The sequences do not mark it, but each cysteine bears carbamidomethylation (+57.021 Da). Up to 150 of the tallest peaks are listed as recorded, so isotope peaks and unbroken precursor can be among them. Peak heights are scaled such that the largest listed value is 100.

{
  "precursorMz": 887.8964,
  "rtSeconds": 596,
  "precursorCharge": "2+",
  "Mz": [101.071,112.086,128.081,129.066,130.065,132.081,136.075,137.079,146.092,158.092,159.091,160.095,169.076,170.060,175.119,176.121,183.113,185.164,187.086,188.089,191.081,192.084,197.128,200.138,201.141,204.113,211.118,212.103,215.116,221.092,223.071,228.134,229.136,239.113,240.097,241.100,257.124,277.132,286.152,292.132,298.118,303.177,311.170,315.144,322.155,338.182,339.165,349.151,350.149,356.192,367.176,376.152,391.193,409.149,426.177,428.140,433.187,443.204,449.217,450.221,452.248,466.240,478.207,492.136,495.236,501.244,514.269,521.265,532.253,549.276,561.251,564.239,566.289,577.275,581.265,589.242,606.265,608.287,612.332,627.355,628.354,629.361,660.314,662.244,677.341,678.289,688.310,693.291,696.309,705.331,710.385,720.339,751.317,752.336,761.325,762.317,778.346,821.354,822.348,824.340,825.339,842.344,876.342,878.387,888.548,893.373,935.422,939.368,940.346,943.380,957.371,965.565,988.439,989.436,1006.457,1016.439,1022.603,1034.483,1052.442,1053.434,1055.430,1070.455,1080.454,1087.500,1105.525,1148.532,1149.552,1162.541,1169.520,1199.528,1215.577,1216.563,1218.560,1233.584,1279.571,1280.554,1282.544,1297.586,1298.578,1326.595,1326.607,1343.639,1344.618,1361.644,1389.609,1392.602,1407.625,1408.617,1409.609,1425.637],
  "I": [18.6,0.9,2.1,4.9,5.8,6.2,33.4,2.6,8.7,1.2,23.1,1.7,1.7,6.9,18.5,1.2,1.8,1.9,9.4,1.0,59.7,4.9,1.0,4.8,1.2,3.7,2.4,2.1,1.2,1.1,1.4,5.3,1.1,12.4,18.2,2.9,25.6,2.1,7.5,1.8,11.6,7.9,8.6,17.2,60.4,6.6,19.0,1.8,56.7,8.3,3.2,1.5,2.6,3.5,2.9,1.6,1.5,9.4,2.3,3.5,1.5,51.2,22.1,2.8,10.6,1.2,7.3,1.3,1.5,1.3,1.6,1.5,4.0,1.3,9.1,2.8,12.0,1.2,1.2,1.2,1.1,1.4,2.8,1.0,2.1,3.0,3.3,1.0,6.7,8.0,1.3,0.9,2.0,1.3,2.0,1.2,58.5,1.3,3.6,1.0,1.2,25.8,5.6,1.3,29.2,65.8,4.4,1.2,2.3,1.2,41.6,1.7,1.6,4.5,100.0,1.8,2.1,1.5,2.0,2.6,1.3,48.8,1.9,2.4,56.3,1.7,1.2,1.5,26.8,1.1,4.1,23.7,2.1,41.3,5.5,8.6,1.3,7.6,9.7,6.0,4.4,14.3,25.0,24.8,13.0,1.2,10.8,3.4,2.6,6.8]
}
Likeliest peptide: YWQQVIDM(+15.99)NDYQR [very strong, 99%]
PTMs: oxidation on M8; Precursor error: +0.1 ppm; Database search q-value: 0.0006; Measured neutral mass: 1773.778 Da; Order not shown by the fragments: Y1-W2, M8-N9
Assignments:
175.119 → y1
303.177 → y2
466.240 → y3
581.265 → y4
842.344 → y6
957.371 → y7
1070.455 → y8
1169.520 → y9
1297.586 → y10
1425.637 → y11
350.149 → b2
478.207 → b3
606.265 → b4
705.331 → b5
158.092 → y1-NH3
286.152 → y2-NH3
449.217 → y3-NH3
564.239 → y4-NH3
678.289 → y5-NH3
778.346 → y6-CH4SO
824.340 → y6-H2O
893.373 → y7-CH4SO
939.368 → y7-H2O
940.346 → y7-NH3
1006.457 → y8-CH4SO
1052.442 → y8-H2O
1053.434 → y8-NH3
1105.525 → y9-CH4SO
1233.584 → y10-CH4SO
1279.571 → y10-H2O
1280.554 → y10-NH3
1361.644 → y11-CH4SO
1407.625 → y11-H2O
589.242 → b4-NH3
688.310 → b5-NH3
1408.617 → b11-CH4SO
322.155 → a2
677.341 → a5
356.192 → internal-QQV
376.152 → internal-IDM(+15.99)
443.204 → internal-WQQ
492.136 → internal-DM(+15.99)ND
101.071 → Q immonium
112.086 → R-NH3 immonium
136.075 → Y immonium
159.091 → W immonium
137.079 → Y immonium 13C
160.095 → W immonium 13C
176.121 → y1 13C
1298.578 → y10 13C
1409.609 → b11-CH4SO 13C

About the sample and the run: The enzyme used for digestion was trypsin. Data were collected on Orbitrap Fusion Lumos.